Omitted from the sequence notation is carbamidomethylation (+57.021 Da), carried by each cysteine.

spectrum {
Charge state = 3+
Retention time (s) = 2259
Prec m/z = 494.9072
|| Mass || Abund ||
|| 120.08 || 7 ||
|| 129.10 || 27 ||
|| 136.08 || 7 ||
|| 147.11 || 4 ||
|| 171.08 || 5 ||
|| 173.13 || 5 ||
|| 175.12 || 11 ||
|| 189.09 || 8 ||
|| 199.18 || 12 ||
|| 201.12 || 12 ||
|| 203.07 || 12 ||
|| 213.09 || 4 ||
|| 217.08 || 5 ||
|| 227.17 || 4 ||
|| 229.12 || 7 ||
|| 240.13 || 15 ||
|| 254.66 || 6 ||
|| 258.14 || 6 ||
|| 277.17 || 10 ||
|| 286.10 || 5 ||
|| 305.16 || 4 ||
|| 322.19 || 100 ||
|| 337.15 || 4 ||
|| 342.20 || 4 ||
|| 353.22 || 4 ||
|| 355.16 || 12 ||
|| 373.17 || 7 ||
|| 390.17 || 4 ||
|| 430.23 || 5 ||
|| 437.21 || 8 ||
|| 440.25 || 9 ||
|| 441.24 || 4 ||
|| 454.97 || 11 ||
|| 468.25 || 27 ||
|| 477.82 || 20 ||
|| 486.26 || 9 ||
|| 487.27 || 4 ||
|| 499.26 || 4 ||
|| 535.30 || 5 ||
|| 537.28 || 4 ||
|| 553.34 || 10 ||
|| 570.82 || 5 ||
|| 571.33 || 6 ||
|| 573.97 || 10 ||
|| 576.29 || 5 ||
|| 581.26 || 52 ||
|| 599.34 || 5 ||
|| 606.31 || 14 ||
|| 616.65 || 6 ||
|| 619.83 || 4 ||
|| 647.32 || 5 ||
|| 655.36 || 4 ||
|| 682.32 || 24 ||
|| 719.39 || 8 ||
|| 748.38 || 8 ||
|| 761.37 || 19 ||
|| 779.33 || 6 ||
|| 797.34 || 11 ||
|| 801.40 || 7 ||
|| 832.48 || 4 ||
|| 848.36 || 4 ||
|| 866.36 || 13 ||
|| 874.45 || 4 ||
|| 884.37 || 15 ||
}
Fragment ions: 175.12 = y(1) +R, 322.19 = y(2) +F, 437.21 = y(3) +D, 581.26 = y(5) +SG, 682.32 = y(6) +T, 797.34 = y(7) +D, 884.37 = y(8) +S, 258.14 = b(2) +EK, 373.17 = b(3) +D, 486.26 = b(4) +I, 599.34 = b(5) +I, 801.40 = b(7) +SD, 305.16 = y(2)-NH3, 779.33 = y(7)-H2O, 390.17 = y(7)-H2O++, 866.36 = y(8)-H2O, 240.13 = b(2)-H2O, 355.16 = b(3)-H2O, 468.25 = b(4)-H2O, 171.08 = internal TS-H2O, 173.13 = internal IS-CO, 189.09 = internal TS, 199.18 = internal II-CO, 201.12 = internal IS, 203.07 = internal SD, 217.08 = internal DT, 227.17 = internal II, 229.12 = internal DI, 342.20 = internal DII, 120.08 = immonium F
Candidate: EKDIISDTSGDFR (prob. 0.99)
Elemental formula: C62H99N17O25; Calculated mass: 1481.6998 Da; Share of listed intensity explained: 62%; Backbone bonds with an ion: 10 of 12; Order taken from the database: E1-K2, S9-G10

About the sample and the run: Origin (species): Homo sapiens. Peptides were fragmented with HCD.